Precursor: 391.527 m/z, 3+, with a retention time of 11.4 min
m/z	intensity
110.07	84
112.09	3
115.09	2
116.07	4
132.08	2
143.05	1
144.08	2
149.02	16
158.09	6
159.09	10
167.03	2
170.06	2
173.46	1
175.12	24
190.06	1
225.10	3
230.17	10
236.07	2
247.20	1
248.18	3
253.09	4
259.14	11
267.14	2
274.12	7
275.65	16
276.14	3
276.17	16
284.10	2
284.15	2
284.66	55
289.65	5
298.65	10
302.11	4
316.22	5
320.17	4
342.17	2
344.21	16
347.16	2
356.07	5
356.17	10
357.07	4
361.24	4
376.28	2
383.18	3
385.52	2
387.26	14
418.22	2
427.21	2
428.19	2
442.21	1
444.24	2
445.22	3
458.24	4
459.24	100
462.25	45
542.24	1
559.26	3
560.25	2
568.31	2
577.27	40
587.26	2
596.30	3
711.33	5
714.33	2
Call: [+229.1629]-NDHDWTR [high]
Modifications: a TMT 6/10/11-plex tag on the N-terminus
Chemical formula: C47[13C]4H74N15[15N]O16
Intensity explained: 72%
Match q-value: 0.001
Protein match: Semenogelin-2 (SEMG2, Q02383)
Residues: 74-80
Cleavage: one end was not made by the enzyme
Order taken from the database: none
Fragment ions: 110.07 H immonium, 112.09 R-17 immonium, 158.09 y1-17, 159.09 W immonium, 175.12 y1, 225.10 int(DH-28), 230.17 whole tag, 253.09 int(DH), 259.14 y2-17, 274.12 int(DW-28), 276.17 y2, 289.65 b3-18(2+), 298.65 b3(2+), 302.11 int(DW), 316.22 a1, 344.21 b1, 347.16 b4-18(2+), 356.17 b4(2+), 385.52 p-18(3+), 442.21 b2-17, 444.24 y3-18, 445.22 y3-17, 459.24 b2, 462.25 y3, 559.26 y4-18, 560.25 y4-17, 568.31 a3, 577.27 y4, 596.30 b3, 711.33 b4, 714.33 y5

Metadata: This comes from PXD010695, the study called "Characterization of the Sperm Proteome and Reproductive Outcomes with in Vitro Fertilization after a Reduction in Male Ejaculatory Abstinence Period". The sample derives from Homo sapiens. The enzyme used for digestion was trypsin. Instrument used: Orbitrap Fusion. Fragmentation used: HCD.